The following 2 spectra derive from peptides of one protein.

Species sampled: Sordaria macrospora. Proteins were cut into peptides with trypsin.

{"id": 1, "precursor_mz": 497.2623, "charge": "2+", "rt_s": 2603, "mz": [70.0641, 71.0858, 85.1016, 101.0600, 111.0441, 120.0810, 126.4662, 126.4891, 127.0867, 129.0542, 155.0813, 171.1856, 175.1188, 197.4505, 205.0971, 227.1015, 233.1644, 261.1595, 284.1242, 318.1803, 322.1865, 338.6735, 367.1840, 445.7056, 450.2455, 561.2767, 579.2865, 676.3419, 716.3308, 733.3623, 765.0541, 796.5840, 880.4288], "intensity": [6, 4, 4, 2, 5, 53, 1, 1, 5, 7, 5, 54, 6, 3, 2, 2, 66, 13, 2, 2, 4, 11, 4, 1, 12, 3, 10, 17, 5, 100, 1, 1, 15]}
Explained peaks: y1 = 175.1188, y2 = 322.1865, y3 = 450.2455, y4 = 579.2865, y5 = 676.3419, y5++ = 338.6735, y6 = 733.3623, y6++ = 367.1840, y7 = 880.4288, b2 = 261.1595, b3 = 318.1803, y4-H2O = 561.2767, y6-NH3 = 716.3308, a2 = 233.1644, int. GP-CO = 127.0867, int. GP = 155.0813, int. FG = 205.0971, int. PE = 227.1015, int. GPE = 284.1242, imm P = 70.0641, imm F = 120.0810
Plausible peptides:
1) LFGPEQFR 0.99

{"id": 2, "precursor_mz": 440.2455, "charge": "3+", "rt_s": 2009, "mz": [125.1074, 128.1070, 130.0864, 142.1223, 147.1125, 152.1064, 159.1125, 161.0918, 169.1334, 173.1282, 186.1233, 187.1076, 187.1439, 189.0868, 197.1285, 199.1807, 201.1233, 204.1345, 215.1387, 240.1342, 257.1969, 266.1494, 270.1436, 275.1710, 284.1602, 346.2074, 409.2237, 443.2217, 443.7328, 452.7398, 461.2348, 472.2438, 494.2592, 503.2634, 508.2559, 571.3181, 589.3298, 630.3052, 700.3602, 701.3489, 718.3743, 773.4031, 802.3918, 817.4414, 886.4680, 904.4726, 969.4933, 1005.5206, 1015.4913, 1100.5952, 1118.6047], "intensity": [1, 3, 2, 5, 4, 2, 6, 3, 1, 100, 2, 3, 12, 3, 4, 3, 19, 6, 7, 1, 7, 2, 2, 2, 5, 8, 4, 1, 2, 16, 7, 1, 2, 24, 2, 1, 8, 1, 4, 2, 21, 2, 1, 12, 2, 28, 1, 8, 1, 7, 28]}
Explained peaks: y1 = 147.1125, y2 = 204.1345, y3 = 275.1710, y4 = 346.2074, y5 = 461.2348, y6 = 589.3298, y7 = 718.3743, y8 = 817.4414, y8++ = 409.2237, y9 = 904.4726, y9++ = 452.7398, y10 = 1005.5206, y10++ = 503.2634, y11 = 1118.6047, b2 = 201.1233, y1-NH3 = 130.0864, y2-H2O = 186.1233, y2-NH3 = 187.1076, y5-H2O = 443.2217, y6-H2O = 571.3181, y7-H2O = 700.3602, y7-NH3 = 701.3489, y9-H2O = 886.4680, y9-H2O++ = 443.7328, y10-H2O++ = 494.2592, y11-H2O = 1100.5952, a2 = 173.1282, int. TS-CO = 161.0918, int. LT-CO = 187.1439, int. TS = 189.0868, int. LT-H2O = 197.1285, int. LT = 215.1387
Plausible peptides:
1) SLLTSVEKDAAGK 0.99

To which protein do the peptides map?
Glutathione reductase (SMACR_04094, A0A8S8ZM05).

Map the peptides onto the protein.
SLLTSVEKDAAGK (274-286), LFGPEQFR (374-381).

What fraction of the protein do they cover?
Residues covered: 21; residues in the protein: 503; coverage: 4%.